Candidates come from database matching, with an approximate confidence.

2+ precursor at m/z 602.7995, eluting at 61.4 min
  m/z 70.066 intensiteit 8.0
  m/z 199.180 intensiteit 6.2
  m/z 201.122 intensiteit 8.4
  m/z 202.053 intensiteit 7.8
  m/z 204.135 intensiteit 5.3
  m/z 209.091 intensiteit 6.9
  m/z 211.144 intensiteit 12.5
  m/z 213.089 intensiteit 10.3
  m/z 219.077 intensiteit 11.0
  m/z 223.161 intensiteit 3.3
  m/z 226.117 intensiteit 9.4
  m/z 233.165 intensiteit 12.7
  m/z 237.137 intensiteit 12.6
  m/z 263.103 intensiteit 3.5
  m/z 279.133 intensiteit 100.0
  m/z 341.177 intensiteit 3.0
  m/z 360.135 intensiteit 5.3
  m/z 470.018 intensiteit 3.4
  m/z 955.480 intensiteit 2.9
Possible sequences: no confident match
Precursor neutral mass: 1203.584 Da

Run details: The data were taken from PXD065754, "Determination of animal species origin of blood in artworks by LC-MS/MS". Experimental condition: extract: tryptic peptide digest. Digestion enzyme: trypsin. Instrument = timsTOF HT.